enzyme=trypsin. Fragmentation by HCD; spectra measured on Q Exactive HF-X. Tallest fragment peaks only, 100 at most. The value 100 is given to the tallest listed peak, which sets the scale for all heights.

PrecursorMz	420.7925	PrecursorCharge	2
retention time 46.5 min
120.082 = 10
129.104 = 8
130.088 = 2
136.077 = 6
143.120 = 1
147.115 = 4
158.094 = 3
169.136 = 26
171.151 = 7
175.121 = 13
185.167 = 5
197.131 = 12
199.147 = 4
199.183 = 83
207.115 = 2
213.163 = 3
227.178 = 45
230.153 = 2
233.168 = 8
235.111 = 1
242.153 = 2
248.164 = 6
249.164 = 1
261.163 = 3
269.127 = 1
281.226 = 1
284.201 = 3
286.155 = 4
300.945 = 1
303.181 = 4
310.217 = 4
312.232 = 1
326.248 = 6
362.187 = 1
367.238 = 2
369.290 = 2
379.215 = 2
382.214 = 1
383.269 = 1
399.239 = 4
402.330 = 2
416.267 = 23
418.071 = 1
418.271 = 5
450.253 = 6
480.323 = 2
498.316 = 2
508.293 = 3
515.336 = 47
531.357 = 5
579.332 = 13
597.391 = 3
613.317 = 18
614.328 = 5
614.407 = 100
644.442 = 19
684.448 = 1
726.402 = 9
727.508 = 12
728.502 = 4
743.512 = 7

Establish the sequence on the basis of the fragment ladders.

With a charge of 2+, the precursor at m/z 420.7925 amounts to 839.570 Da as a neutral molecule.

For the y series, read from the C-terminus and start from water plus a proton (19.018):
y1 175.121: +156.103 = R
y2 303.181: +128.060 = Q
y3 416.267: +113.086 = L/I
y4 515.336: +99.069 = V
y5 614.407: +99.071 = V
What remains between the final y ion and the whole peptide (MH+)? 226.17 = a mass that would fit L/I + L/I

b-ion series, N-terminus onward, starting at 1.007 (a proton):
b2 227.178: +226.171 = a mass that would fit L/I + L/I
b3 326.248: +99.070 = V

Result: [gap 226.171]VVLQR, incomplete where a mass is shown. Leu and Ile weigh the same, so both are written L.

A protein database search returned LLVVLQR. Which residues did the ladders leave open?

- LL: calculated 226.168, observed 226.171
Its calculated mass is 839.559 Da, and the precursor gives 839.570.

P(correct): 99%
Explained peaks: 158.094 (y1-NH3), 171.151 (VV-CO internal), 175.121 (y1), 185.167 (LV-CO internal), 199.147 (VV internal), 199.183 (a2), 213.163 (LV internal), 227.178 (b2), 242.153 (LQ internal), 286.155 (y2-NH3), 303.181 (y2), 312.232 (LVV internal), 326.248 (b3), 399.239 (y3-NH3), 416.267 (y3), 515.336 (y4), 614.407 (y5)
Likely interfering peptide: LLYAFGR, 2+, precursor 420.25. Ions: 379.215 (y3), 450.253 (y4), 613.317 (y5), 726.402 (y6)